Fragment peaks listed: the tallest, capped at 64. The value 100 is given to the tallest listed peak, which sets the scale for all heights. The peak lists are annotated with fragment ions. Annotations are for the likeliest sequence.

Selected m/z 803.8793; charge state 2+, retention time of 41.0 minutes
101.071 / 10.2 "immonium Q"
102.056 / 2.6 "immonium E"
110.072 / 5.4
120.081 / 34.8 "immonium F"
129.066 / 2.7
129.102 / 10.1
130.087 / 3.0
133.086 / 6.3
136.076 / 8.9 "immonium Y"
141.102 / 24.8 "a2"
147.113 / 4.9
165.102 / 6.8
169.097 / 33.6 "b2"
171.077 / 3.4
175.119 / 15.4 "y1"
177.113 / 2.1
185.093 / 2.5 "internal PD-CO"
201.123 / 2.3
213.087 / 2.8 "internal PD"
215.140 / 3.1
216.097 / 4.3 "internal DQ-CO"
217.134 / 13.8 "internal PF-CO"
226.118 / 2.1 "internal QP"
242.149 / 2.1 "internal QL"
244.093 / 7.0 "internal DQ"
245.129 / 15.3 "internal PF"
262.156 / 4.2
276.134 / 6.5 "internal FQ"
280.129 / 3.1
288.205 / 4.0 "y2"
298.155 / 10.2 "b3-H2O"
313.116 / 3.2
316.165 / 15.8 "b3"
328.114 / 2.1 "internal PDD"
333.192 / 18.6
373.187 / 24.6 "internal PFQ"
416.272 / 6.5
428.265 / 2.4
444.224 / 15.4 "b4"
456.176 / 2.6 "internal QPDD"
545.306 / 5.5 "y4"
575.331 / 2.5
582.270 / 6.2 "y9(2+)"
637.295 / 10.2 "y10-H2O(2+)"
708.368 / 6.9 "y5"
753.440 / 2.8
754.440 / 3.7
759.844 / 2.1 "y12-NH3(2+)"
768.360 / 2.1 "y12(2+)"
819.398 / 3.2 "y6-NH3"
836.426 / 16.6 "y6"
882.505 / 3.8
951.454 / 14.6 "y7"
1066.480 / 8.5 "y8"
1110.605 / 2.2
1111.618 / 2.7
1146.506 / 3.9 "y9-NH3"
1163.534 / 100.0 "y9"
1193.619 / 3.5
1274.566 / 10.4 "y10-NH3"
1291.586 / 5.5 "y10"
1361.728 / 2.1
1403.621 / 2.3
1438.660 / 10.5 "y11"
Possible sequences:
1. APFQPDDQYEQLR (secure, 99%)
Precursor mass error: +1.1 ppm; Backbone bonds with an ion: 11 of 12; Protein: SD01637p (Paip1, Q7K581); Position in protein: 5-17; Protein's organism: Drosophila melanogaster; Observed mass: 1605.744 Da; Stretches of unproven order: E10-Q11

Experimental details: The sample derives from Drosophila melanogaster. The sample: strain: w1118; material: ovary; genotype: wild type (control); time: 3-5 days old; treatment: Nxf3 immunoprecipitation; extract: anti-Nxf3 immunoprecipitate, on-bead trypsin digest. Digestion was done with trypsin. Setup: Q Exactive HF, HCD.